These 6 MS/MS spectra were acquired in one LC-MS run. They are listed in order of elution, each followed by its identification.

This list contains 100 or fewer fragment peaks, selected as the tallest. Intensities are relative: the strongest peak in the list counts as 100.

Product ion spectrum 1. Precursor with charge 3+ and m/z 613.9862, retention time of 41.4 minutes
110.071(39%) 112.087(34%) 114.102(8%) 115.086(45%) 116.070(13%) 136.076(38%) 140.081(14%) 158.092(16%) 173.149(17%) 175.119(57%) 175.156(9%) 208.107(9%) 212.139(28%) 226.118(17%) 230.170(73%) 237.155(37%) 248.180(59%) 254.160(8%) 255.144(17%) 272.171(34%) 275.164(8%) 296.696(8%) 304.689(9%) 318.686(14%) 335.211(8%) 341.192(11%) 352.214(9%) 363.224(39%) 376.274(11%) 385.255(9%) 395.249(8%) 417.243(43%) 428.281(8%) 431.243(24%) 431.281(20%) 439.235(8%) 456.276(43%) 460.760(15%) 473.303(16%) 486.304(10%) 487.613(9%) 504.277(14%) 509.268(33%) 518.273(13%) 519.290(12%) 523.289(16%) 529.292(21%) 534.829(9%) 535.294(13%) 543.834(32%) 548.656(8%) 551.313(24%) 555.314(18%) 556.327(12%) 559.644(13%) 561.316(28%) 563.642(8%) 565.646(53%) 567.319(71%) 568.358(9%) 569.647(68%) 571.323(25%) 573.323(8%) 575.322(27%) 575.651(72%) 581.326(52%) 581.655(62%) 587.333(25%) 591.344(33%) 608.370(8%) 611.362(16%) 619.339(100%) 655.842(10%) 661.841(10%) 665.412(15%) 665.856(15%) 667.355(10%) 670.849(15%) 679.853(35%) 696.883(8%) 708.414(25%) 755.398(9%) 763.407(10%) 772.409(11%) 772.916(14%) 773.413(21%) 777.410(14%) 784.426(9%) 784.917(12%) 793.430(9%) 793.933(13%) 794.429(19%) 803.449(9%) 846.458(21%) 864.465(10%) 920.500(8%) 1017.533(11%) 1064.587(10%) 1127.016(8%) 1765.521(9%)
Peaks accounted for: 175.119 = y1 +R; 272.171 = y2 +P; 385.255 = y3 +L; 363.224 = y6(2+) +PSR; 473.303 = b2 +(+229.16)-SR; 237.155 = b2(2+); 318.686 = b3(2+) +Y; 431.243 = b5(2+) +PQ; 158.092 = y1-NH3; 254.160 = y2-H2O; 255.144 = y2-NH3; 611.362 = y5-NH3; 708.414 = y6-NH3; 456.276 = b2-NH3; 619.339 = b3-NH3; 1017.533 = b7-H3PO4; 509.268 = b7-H3PO4(2+); 784.426 = b12-H3PO4(2+); 608.370 = a3; 581.326 = precursor-H3PO4(3+); 341.192 = int. PSR; 112.087 = immonium R-NH3; 136.076 = immonium Y; 230.170 = whole tag
Possible identities:
* (+229.16)-SRYPQSS(+79.97)PSRLPR (confidence 0.95)
Monoisotopic mass: 1838.9355 Da
Bonds covered: 7 of 12
Protein match: UPF0606 protein KIAA1549L (KIAA1549L, Q6ZVL6)
Taxon: Homo sapiens
Neutral mass: 1838.937 Da
Order taken from the database: S1-R2, P4-Q5, S6-S7, P8-R10

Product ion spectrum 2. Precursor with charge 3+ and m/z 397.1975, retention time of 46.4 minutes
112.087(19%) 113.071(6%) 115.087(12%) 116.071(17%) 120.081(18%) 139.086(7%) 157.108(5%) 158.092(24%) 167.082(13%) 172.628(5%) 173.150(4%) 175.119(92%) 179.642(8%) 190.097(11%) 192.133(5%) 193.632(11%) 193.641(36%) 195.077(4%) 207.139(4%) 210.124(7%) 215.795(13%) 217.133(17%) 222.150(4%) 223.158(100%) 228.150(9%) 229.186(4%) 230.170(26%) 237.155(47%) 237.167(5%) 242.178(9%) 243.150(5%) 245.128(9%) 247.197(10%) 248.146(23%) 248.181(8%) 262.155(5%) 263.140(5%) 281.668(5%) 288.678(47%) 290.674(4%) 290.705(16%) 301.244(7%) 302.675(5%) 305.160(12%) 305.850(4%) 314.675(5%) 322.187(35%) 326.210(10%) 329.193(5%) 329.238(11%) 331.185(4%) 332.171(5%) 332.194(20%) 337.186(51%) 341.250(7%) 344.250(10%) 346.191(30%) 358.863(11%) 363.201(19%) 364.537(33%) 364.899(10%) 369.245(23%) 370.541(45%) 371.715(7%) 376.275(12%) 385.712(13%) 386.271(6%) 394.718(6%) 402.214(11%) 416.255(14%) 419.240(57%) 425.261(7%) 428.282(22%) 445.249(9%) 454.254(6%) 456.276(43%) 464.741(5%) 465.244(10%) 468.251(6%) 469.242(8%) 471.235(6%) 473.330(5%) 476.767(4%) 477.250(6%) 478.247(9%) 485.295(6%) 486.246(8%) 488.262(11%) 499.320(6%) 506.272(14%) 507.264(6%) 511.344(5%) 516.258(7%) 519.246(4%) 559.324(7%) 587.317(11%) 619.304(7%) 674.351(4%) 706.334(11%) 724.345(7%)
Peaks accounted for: 175.119 = y1 +R; 322.187 = y2 +F; 419.240 = y3 +P; 210.124 = y3(2+); 386.271 = b1 +(+229.16)-R; 193.641 = b1(2+); 237.155 = b2(2+) +S; 302.675 = b3(2+) +M; 157.108 = y1-H2O; 158.092 = y1-NH3; 305.160 = y2-NH3; 402.214 = y3-NH3; 488.262 = y4-H3PO4; 619.304 = y5-H3PO4; 706.334 = y6-H3PO4; 456.276 = b2-NH3; 228.150 = b2-H2O(2+); 587.317 = b3-NH3; 337.186 = b4-H3PO4(2+); 385.712 = b5-H3PO4(2+); 364.537 = precursor-H3PO4(3+); 112.087 = immonium R-NH3; 120.081 = immonium F; 230.170 = whole tag
Possible identities:
* (+229.16)-RSMS(+79.97)PFR (confidence 0.99)
Monoisotopic mass: 1188.5678 Da
Bonds covered: 6 of 6
Protein match: Membrane-associated tyrosine- and threonine-specific cdc2-inhibitory kinase (PKMYT1, Q99640)
Taxon: Homo sapiens
Neutral mass: 1188.571 Da
Order taken from the database: none

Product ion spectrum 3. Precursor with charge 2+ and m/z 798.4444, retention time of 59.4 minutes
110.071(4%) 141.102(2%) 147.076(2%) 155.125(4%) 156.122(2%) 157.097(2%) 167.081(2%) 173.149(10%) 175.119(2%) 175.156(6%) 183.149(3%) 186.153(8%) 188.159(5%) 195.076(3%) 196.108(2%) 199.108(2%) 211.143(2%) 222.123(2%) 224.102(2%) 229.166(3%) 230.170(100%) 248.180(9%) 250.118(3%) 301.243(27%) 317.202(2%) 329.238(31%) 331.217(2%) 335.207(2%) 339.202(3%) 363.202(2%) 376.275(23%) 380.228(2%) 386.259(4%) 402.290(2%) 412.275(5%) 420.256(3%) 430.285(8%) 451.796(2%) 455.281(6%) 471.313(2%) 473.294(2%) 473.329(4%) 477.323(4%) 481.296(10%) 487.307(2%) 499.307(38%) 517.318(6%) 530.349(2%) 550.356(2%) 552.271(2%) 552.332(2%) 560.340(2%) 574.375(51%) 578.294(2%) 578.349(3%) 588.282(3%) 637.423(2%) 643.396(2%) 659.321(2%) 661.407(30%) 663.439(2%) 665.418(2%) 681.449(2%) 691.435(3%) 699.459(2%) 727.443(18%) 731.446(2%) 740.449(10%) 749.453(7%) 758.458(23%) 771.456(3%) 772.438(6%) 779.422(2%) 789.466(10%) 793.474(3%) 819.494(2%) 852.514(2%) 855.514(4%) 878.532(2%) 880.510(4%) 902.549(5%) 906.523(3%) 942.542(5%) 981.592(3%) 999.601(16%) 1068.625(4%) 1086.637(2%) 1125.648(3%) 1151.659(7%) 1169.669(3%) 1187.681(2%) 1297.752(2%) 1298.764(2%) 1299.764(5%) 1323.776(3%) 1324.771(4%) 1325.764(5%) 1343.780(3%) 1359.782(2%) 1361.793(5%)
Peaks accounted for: 376.275 = y1 +K(+229.16); 477.323 = y2 +T; 574.375 = y3 +P; 661.407 = y4 +S; 789.466 = y5 +Q; 902.549 = y6 +L; 999.601 = y7 +P; 329.238 = b1 +(+229.16)-V; 430.285 = b2 +T; 643.396 = y4-H2O; 771.456 = y5-H2O; 772.438 = y5-NH3; 981.592 = y7-H2O; 1068.625 = y8-H3PO4; 1169.669 = y9-H3PO4; 412.275 = b2-H2O; 499.307 = b3-H3PO4; 301.243 = a1; 402.290 = a2; 749.453 = precursor-H3PO4(2+); 183.149 = int. PL-CO; 199.108 = int. PT; 211.143 = int. PL; 339.202 = int. PLQ; 230.170 = whole tag
Possible identities:
* (+229.16)-VTS(+79.97)PLQSPTK(+229.16) (confidence 0.98)
Monoisotopic mass: 1594.8737 Da
Bonds covered: 9 of 9
Protein match: Pleckstrin homology domain-containing family A member 7 (PLEKHA7, Q6IQ23)
Taxon: Homo sapiens
Neutral mass: 1594.874 Da
Order taken from the database: none

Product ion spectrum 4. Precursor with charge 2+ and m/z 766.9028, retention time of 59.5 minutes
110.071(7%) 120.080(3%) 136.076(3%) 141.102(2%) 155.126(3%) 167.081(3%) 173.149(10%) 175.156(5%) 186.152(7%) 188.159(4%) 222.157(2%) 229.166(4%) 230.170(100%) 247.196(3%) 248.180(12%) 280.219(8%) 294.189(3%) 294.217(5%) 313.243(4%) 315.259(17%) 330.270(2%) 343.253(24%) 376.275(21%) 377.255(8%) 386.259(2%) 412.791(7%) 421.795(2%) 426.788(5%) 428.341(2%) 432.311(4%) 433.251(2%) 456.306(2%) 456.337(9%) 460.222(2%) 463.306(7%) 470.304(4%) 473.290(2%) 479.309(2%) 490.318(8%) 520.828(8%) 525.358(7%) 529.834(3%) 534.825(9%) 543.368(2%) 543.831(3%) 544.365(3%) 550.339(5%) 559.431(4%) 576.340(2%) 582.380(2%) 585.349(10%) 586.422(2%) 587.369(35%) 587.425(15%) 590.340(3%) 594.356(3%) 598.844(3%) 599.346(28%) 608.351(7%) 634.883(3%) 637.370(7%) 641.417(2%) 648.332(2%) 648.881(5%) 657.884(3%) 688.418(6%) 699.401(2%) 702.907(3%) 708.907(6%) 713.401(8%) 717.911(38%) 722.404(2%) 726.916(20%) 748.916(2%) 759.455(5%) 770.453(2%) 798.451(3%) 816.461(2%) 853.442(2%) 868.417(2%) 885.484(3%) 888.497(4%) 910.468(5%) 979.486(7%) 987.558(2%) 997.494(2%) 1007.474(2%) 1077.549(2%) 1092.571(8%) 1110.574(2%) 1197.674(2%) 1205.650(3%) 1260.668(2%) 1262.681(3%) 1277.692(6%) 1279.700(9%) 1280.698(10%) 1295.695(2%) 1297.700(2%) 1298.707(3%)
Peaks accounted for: 376.275 = y1 +K(+229.16); 463.306 = y2 +S; 550.339 = y3 +S; 637.370 = y4 +S; 853.442 = y6 +SE; 910.468 = y7 +G; 343.253 = b1 +(+229.16)-L; 456.337 = b2 +L; 979.486 = y8-H3PO4; 1092.571 = y9-H3PO4; 525.358 = b3-H3PO4; 582.380 = b4-H3PO4; 798.451 = b6-H3PO4; 885.484 = b7-H3PO4; 315.259 = a1; 428.341 = a2; 717.911 = precursor-H3PO4(2+); 230.170 = whole tag
Possible identities:
* (+229.16)-LLS(+79.97)GSESSSK(+229.16) (confidence 0.98)
Monoisotopic mass: 1531.7900 Da
Bonds covered: 8 of 9
Protein match: Protein FAM133B (FAM133B, Q5BKY9)
Taxon: Homo sapiens
Neutral mass: 1531.791 Da
Order taken from the database: S5-E6

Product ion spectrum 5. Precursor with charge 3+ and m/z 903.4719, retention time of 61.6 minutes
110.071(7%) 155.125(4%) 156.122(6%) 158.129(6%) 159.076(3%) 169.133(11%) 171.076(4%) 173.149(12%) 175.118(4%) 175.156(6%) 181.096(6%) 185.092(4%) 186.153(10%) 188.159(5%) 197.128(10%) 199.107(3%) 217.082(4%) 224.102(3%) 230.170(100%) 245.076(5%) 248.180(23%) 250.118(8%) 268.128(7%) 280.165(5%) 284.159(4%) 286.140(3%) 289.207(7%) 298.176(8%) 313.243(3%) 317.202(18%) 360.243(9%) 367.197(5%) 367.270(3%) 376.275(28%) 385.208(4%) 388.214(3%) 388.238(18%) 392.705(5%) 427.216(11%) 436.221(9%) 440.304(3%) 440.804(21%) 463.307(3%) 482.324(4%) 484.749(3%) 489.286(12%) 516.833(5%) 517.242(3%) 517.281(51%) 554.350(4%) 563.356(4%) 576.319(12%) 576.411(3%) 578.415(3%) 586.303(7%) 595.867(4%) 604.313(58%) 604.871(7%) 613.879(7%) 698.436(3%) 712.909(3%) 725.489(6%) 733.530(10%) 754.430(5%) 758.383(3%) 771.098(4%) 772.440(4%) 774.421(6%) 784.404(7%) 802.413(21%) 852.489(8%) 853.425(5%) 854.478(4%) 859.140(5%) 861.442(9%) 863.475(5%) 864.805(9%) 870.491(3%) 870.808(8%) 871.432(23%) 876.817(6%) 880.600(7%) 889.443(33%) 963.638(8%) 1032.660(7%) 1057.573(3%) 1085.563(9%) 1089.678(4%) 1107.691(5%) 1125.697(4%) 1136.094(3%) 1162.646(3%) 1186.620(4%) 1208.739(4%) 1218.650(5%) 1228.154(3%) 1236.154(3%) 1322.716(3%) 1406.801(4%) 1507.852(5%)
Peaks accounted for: 376.275 = y1 +K(+229.16); 733.530 = y2 +K(+229.16); 367.270 = y2(2+); 880.600 = y3 +F; 440.804 = y3(2+); 317.202 = b1 +(+229.16)-S; 388.238 = b2 +A; 517.281 = b3 +E; 604.313 = b4 +S; 802.413 = b6 +PT; 889.443 = b7 +S; 1085.563 = b9 +PV; 1186.620 = b10 +T; 963.638 = y4-H3PO4; 482.324 = y4-H3PO4(2+); 1107.691 = y6-H3PO4; 554.350 = y6-H3PO4(2+); 1208.739 = y7-H3PO4; 604.871 = y7-H3PO4(2+); 712.909 = y9-H3PO4(2+); 586.303 = b4-H2O; 784.404 = b6-H2O; 871.432 = b7-H2O; 289.207 = a1; 360.243 = a2; 489.286 = a3; 576.319 = a4; 774.421 = a6; 1057.573 = a9; 870.808 = precursor-H3PO4(3+); 159.076 = int. TG; 169.133 = int. PV-CO; 181.096 = int. PT-H2O; 185.092 = int. SP; 197.128 = int. PV; 199.107 = int. PT; 217.082 = int. ES; 268.128 = int. SPT-H2O; 280.165 = int. PVT-H2O; 284.159 = int. SPV; 286.140 = int. SPT; 298.176 = int. PVT; 385.208 = int. TSPV; 230.170 = whole tag
Possible identities:
* (+229.16)-SAESPTSPVTSETGST(+79.97)FK(+229.16)K(+229.16) (confidence 0.90)
* (+229.16)-SAESPTSPVTSET(+79.97)GSTFK(+229.16)K(+229.16) (confidence 0.05)
Monoisotopic mass: 2707.3926 Da
Bonds covered: 11 of 18
Protein match: A-kinase anchor protein 12 (AKAP12, Q02952)
Taxon: Homo sapiens
Neutral mass: 2707.394 Da
Order taken from the database: P5-T6, P8-V9, S11-T16

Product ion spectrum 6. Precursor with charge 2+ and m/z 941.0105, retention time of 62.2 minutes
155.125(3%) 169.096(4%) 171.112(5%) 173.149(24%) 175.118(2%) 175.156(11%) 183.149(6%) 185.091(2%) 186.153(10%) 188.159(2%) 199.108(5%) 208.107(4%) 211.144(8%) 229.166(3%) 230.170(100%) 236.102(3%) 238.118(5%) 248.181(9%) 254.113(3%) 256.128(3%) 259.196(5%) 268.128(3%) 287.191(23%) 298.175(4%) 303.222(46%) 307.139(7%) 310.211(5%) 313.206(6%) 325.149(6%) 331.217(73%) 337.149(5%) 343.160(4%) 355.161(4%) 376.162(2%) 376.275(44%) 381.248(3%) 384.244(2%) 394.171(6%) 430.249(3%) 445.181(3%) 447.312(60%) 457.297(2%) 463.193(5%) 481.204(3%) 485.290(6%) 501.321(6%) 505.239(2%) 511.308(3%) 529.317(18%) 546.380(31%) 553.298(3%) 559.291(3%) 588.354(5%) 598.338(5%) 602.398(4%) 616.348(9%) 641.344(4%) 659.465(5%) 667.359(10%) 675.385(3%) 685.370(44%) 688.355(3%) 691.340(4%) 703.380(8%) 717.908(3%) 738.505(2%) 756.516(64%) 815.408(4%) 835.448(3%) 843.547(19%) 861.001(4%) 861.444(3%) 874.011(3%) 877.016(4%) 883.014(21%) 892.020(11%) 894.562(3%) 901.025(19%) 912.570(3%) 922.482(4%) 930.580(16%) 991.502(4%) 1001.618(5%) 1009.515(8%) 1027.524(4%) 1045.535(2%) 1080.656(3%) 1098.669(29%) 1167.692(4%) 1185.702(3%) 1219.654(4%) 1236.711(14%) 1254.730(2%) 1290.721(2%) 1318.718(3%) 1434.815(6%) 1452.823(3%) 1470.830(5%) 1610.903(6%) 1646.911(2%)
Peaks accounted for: 376.275 = y1 +K(+229.16); 447.312 = y2 +A; 546.380 = y3 +V; 659.465 = y4 +L; 756.516 = y5 +P; 843.547 = y6 +S; 930.580 = y7 +S; 1001.618 = y8 +A; 1098.669 = y9 +P; 331.217 = b1 +(+229.16)-T; 529.317 = b3 +PT; 616.348 = b4 +S; 912.570 = y7-H2O; 1080.656 = y9-H2O; 1167.692 = y10-H3PO4; 1254.730 = y11-H3PO4; 1452.823 = y13-H3PO4; 511.308 = b3-H2O; 598.338 = b4-H2O; 685.370 = b5-H3PO4; 1027.524 = b9-H3PO4; 303.222 = a1; 588.354 = a4; 892.020 = precursor-H3PO4(2+); 169.096 = int. PA; 171.112 = int. VA; 183.149 = int. PL-CO; 185.091 = int. SP; 199.108 = int. PT; 211.144 = int. PL; 238.118 = int. PAS-H2O; 256.128 = int. PAS; 298.175 = int. SPL; 310.211 = int. PLV; 343.160 = int. PASS; 381.248 = int. PLVA; 553.298 = int. PASSPL; 230.170 = whole tag
Possible identities:
* (+229.16)-TPTSS(+79.97)PASSPLVAK(+229.16) (confidence 0.95)
Monoisotopic mass: 1880.0062 Da
Bonds covered: 12 of 13
Protein match: Ribosomal RNA processing protein 1 homolog B (RRP1B, Q14684)
Taxon: Homo sapiens
Neutral mass: 1880.006 Da
Order taken from the database: P2-T3

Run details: The sample under study is from Homo sapiens. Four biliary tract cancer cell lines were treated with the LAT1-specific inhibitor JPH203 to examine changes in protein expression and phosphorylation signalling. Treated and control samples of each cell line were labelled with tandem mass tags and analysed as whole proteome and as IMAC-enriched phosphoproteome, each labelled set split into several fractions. The sample: strain: HuCCT1; material: biliary tract cancer cells; extract: IMAC phosphopeptide enrichment. Digestion protease: trypsin. Measurements were performed with Q Exactive as the instrument.